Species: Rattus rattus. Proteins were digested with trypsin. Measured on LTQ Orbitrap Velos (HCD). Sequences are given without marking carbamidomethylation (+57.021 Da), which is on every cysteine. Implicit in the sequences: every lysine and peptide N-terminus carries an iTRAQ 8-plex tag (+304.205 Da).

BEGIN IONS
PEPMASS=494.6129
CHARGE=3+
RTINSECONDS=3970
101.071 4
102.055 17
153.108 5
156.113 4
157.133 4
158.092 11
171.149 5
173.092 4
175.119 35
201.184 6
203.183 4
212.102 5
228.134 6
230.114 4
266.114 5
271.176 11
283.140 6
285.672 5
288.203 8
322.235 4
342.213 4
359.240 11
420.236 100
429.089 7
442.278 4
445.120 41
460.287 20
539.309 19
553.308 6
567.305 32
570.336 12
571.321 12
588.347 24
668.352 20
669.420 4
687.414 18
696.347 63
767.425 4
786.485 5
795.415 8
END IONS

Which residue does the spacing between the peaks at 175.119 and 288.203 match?
The interval measures 113.084 and matches leucine or isoleucine (L/I), residue mass 113.084.

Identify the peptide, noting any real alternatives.
- DFEVVQTALR, probability 0.99

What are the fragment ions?
175.12 = y1 | 288.20 = y2 | 359.24 = y3 | 460.29 = y4 | 588.35 = y5 | 687.41 = y6 | 786.49 = y7 | 420.24 = b1 | 567.31 = b2 | 696.35 = b3 | 795.42 = b4 | 158.09 = y1-NH3 | 271.18 = y2-NH3 | 342.21 = y3-NH3 | 442.28 = y4-H2O | 570.34 = y5-H2O | 571.32 = y5-NH3 | 285.67 = y5-H2O++ | 539.31 = a2 | 668.35 = a3 | 767.43 = a4 | 173.09 = int(TA) | 212.10 = int(QT-H2O) | 228.13 = int(VQ) | 230.11 = int(QT) | 101.07 = imm Q | 102.06 = imm E

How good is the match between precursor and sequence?
The error is -1.6 ppm, given a calculated m/z of 494.6137.

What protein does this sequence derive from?
Integrator complex subunit 1 (Ints1, F1M8D7, Rattus norvegicus), residues 2164 to 2173.

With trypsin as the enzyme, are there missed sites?
There are none.